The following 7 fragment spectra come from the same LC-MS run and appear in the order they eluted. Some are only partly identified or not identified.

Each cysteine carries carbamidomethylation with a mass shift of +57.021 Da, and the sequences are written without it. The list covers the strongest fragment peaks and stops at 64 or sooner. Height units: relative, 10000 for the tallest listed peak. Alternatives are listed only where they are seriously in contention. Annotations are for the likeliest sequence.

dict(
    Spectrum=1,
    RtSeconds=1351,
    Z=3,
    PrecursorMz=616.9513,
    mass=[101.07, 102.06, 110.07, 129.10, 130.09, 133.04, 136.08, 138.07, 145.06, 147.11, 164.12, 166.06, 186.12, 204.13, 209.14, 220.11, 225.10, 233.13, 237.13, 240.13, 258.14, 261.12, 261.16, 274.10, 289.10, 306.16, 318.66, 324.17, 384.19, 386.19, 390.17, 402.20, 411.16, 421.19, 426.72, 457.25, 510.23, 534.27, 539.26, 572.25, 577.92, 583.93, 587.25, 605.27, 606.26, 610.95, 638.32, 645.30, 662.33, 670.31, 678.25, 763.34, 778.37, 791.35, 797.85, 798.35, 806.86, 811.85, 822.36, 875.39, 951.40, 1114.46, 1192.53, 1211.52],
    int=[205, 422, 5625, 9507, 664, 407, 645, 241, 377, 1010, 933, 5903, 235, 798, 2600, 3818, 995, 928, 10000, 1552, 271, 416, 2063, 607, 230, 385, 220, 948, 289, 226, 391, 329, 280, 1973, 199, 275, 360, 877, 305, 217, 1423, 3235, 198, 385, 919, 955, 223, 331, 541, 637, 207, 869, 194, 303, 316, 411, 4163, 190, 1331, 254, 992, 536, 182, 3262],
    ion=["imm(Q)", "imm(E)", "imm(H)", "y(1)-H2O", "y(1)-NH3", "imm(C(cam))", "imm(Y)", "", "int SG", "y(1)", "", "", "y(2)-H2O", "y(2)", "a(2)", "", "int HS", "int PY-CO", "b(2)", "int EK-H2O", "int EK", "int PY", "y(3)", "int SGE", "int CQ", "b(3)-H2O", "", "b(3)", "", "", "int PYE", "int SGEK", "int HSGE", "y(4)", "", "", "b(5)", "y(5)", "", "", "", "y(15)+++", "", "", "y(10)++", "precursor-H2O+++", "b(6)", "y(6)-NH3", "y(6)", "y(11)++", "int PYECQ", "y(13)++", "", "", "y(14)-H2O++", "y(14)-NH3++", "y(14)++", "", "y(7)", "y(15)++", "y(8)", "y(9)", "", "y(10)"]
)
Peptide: VHSGEKPYECQLCGGK - 99%

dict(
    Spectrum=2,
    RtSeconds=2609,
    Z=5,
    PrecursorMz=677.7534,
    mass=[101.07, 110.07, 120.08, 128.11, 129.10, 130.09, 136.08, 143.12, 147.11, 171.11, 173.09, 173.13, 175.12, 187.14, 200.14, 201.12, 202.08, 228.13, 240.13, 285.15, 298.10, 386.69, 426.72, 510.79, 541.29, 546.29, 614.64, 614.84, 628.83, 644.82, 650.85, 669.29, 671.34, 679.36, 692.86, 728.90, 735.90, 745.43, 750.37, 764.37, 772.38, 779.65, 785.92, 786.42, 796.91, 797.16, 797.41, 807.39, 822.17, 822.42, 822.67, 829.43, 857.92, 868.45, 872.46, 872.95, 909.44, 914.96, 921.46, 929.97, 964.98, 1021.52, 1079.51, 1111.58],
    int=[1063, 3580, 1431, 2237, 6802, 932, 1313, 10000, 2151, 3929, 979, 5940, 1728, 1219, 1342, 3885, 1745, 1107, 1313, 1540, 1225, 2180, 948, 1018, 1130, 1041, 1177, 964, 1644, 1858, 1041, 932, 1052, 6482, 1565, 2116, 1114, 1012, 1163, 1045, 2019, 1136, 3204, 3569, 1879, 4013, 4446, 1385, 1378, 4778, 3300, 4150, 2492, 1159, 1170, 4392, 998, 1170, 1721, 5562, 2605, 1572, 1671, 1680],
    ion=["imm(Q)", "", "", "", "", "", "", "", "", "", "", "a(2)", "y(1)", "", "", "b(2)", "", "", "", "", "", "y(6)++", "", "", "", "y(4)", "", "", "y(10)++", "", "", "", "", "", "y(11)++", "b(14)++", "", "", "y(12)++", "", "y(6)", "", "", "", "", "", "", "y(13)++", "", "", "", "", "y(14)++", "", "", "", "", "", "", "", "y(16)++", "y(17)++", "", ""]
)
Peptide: VTAEDKGTGNKNKITITNDQNRLTPEEIER - 90%

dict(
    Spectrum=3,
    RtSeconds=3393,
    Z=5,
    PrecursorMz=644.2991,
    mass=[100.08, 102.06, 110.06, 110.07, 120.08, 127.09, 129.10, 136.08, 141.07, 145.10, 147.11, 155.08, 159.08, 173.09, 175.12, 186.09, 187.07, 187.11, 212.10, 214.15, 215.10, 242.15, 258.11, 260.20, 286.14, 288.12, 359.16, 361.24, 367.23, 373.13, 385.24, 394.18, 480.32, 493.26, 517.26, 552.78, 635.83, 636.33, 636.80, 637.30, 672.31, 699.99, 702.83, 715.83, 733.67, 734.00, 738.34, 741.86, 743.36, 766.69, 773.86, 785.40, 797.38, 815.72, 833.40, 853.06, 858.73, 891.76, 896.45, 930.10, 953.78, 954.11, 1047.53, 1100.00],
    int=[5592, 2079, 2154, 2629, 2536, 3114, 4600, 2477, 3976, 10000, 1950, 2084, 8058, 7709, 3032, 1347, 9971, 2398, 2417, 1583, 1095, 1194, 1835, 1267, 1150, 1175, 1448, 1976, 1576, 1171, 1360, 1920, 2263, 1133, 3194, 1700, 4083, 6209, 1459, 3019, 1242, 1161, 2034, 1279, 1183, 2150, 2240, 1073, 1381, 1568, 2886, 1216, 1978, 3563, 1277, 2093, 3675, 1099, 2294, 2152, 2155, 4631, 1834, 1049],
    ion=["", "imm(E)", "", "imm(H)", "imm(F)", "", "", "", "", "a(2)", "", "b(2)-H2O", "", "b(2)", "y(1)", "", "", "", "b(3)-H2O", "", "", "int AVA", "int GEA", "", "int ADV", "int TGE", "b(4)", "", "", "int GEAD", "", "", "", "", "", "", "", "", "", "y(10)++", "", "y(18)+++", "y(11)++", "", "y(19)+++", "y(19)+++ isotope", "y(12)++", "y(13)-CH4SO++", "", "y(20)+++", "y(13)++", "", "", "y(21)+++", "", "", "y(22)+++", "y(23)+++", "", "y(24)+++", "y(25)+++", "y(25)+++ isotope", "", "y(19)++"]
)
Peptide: ATGEADVEFVTHEDAVAAMSKDKNNM[Oxidation]QHR - 85%; else ATGEADVEFVTHEDAVAAM[Oxidation]SKDKNNMQHR - 10%
The fragments leave the site open.

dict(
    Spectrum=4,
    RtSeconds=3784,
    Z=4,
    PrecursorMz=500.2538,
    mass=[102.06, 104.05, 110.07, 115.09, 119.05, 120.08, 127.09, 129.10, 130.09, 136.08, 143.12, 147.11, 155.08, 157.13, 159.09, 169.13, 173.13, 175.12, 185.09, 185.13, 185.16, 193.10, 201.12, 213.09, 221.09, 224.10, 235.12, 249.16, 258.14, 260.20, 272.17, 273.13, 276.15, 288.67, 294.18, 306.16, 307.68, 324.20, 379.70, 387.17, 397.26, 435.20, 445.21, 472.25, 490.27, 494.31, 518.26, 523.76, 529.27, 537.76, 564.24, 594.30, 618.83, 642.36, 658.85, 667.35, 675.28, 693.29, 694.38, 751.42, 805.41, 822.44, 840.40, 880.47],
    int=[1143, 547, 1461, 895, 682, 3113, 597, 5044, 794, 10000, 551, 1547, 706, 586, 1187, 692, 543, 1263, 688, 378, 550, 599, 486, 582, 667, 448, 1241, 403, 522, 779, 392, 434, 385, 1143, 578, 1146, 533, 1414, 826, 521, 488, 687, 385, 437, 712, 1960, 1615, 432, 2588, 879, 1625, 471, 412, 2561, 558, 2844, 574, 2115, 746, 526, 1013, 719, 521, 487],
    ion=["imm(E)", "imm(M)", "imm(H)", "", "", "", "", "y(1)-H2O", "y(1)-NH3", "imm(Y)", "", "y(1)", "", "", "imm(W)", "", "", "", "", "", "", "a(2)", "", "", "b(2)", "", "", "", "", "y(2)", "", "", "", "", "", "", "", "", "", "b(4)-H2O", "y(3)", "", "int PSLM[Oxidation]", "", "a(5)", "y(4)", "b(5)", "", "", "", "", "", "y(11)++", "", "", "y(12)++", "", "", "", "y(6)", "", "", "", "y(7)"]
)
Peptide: YGPSLM[Oxidation]PGGNKEAWPHIK - 99%

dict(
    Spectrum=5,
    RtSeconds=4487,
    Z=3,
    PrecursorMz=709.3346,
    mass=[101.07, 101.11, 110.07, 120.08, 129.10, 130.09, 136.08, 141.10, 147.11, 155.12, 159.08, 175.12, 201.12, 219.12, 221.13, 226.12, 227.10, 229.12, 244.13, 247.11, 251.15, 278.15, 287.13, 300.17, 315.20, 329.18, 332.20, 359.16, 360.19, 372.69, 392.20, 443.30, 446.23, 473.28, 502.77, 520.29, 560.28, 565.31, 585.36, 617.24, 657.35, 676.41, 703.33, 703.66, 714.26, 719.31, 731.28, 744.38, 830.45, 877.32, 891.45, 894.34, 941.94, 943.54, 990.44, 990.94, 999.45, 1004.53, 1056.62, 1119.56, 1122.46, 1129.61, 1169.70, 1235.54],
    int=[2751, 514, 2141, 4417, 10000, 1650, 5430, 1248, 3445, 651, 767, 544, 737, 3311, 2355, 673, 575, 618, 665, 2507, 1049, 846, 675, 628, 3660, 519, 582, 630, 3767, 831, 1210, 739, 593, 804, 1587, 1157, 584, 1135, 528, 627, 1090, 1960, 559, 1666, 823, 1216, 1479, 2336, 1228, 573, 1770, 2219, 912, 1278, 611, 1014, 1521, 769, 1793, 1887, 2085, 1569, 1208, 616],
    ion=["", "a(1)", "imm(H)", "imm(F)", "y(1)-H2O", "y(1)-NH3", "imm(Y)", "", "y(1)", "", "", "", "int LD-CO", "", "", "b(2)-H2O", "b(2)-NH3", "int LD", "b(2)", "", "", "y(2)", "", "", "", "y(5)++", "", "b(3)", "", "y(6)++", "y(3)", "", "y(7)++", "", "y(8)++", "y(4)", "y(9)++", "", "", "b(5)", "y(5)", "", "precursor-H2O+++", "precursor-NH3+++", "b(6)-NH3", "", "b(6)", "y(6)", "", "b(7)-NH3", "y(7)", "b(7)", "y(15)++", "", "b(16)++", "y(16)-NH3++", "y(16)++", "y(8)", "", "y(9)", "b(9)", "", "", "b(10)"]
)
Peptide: KDDEENYLDLFSHKNMK - 99%

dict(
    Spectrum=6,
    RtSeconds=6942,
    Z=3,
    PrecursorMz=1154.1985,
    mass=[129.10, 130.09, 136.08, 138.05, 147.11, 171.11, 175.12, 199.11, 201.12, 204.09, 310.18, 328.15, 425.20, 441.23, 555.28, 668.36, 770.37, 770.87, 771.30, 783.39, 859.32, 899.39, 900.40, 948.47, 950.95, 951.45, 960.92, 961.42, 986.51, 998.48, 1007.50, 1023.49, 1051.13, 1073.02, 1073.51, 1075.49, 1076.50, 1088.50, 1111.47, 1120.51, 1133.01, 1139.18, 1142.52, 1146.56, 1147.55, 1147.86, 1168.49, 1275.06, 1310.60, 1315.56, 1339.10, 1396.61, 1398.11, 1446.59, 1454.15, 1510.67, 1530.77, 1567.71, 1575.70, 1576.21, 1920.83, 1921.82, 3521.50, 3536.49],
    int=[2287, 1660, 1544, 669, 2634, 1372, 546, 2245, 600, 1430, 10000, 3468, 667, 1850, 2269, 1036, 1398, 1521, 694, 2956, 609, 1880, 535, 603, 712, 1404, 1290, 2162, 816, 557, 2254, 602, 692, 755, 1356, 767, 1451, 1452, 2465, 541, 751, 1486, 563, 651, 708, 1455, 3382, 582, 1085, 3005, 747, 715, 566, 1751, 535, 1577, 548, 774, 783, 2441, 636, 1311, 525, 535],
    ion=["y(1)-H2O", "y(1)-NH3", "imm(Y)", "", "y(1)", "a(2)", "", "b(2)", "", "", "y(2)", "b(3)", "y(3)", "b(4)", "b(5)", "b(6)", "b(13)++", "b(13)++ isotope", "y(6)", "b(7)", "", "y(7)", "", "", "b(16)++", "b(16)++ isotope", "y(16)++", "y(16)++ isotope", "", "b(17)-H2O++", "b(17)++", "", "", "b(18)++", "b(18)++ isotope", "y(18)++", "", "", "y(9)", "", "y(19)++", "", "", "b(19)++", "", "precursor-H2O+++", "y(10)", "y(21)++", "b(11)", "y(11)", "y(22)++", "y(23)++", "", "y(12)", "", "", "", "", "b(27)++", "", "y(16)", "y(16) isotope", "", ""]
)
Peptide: TPELNLDQFHDKTPYTIMFGPDKCGEDYK isolated at M+1 - 90%

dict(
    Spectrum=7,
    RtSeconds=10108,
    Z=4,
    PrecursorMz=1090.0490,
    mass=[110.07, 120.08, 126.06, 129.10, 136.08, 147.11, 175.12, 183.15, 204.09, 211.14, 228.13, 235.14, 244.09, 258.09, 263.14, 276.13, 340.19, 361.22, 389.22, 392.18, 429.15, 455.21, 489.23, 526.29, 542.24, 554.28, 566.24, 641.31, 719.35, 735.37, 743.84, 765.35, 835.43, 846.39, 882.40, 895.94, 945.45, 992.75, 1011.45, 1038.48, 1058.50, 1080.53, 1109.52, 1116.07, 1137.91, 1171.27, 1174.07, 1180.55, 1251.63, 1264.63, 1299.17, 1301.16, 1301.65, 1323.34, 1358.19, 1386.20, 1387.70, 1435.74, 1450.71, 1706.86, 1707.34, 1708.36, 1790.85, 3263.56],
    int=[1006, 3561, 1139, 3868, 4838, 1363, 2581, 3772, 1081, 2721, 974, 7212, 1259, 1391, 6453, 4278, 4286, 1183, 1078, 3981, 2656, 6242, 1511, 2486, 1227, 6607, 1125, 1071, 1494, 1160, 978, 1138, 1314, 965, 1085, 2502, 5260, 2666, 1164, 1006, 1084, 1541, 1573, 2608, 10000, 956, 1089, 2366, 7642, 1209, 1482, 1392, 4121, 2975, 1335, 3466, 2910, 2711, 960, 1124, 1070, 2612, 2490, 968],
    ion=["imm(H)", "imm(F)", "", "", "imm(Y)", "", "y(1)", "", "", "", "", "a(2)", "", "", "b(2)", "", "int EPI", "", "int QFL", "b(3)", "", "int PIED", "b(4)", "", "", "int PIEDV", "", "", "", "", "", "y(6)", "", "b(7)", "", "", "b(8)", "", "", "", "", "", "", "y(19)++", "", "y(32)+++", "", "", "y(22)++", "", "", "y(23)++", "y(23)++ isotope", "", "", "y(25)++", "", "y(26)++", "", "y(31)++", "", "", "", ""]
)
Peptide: YVEPIEDVPCGN[Deamidated]IVGLVGVDQFLVKTGTITTFEHAHNMR - 45%; else YVEPIEDVPCGNIVGLVGVDQFLVKTGTITTFEHAHNMR isolated at M+1 - 40%
Deamidation and a 13C precursor both add about 1 Da.

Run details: Origin (species): Homo sapiens. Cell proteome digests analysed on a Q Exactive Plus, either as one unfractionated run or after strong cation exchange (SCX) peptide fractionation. Sample details: method: strong cation exchange fractionation; extract: strong cation exchange peptide fraction; fraction: SCX fraction X. For digestion, trypsin was used. Dissociation method: HCD.